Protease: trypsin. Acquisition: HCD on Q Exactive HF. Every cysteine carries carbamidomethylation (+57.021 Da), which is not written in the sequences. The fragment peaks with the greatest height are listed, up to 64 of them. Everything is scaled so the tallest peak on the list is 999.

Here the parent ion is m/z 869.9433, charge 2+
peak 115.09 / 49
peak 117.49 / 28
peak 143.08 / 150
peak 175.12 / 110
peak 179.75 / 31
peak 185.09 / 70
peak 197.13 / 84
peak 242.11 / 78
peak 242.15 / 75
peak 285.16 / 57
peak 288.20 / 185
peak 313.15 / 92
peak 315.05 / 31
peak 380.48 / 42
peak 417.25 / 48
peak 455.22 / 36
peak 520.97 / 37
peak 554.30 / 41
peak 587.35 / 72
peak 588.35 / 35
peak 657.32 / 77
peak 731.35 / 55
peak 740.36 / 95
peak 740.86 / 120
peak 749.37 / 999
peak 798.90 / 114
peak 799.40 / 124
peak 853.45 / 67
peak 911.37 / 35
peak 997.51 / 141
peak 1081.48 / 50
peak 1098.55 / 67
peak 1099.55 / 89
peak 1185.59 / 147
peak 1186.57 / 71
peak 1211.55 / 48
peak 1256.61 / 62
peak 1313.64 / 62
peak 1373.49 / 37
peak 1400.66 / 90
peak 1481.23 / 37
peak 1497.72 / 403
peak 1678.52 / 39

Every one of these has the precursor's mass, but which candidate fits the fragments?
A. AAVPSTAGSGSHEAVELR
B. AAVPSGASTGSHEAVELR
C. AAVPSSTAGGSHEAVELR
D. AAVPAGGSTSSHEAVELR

B - AAVPSGASTGSHEAVELR. b and y ions matched: 15 for A, 19 for B, 15 for C and 12 for D.

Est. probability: 0.99
Matched peaks:
- 115.09: a2+
- 143.08: b2+
- 175.12: y1+
- 185.09: internal PS
- 197.13: internal VP
- 242.11: internal PSG
- 242.15: b3+
- 288.20: y2+
- 313.15: internal PSGA
- 417.25: y3+
- 554.30: b7+
- 587.35: y5+
- 657.32: y13++
- 740.36: y15-H2O++
- 740.86: y15-NH3++
- 749.37: y15++
- 798.90: y16++
- 799.40: b10+
- 853.45: y7+
- 997.51: y9+
- 1098.55: y10+
- 1185.59: y11+
- 1256.61: y12+
- 1313.64: y13+
- 1400.66: y14+
- 1497.72: y15+